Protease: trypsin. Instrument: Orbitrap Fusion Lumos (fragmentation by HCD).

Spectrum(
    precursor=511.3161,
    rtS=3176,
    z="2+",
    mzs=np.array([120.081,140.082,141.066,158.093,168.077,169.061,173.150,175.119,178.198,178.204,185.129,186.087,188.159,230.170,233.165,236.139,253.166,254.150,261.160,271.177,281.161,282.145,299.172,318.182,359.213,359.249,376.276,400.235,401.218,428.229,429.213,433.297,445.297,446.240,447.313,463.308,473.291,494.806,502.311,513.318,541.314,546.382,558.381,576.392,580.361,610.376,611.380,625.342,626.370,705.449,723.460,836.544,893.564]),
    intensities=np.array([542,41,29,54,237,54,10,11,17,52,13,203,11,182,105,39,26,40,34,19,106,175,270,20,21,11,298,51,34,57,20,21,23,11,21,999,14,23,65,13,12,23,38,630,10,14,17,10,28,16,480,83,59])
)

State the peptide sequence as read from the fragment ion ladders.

For the precursor at m/z 511.3161 in charge state 2+, the neutral mass is 1020.618 Da.

y series (read from the C-terminus; start 19.018, water plus a proton):
y1 376.276: +357.258 = K(+229.16)
y2 463.308: +87.032 = S
y3 576.392: +113.084 = L/I
y4 723.460: +147.068 = F
y5 836.544: +113.084 = L/I
y6 893.564: +57.020 = G
From the end of the y ladder to the whole peptide (MH+): 128.06 = Q

b series read N-terminus first; origin at a proton (1.007):
b2 186.087: +185.080 = a gap that could be A + N, or G + Q
b3 299.172: +113.085 = L/I
b4 446.240: +147.068 = F
From: last b ion; to: whole peptide (MH+ - H2O); difference: 557.37 = an open gap

The peptide QGLFLSK[TMT6plex] is the match, with a theoretical mass of 1020.617 Da. Note that the steps do not separate L from I.

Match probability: 0.95
Fragment matches: 463.308 = y2; 576.392 = y3; 120.081 = imm. F; 723.460 = y4; 376.276 = y1; 299.172 = b3; 168.077 = b2-H2O; 186.087 = b2; 230.170 = intact tag; 282.145 = b3-NH3; 281.161 = b3-H2O; 233.165 = int. LF-CO; 836.544 = y5; 502.311 = precursor-H2O++; 893.564 = y6; 428.229 = b4-H2O; 169.061 = b2-NH3; 158.093 = a2; 558.381 = y3-H2O; 261.160 = int. LF; 445.297 = y2-H2O; 318.182 = int. GLF; 429.213 = b4-NH3; 271.177 = a3; 705.449 = y4-H2O; 541.314 = b5-H2O; 446.240 = b4; 359.249 = y1-NH3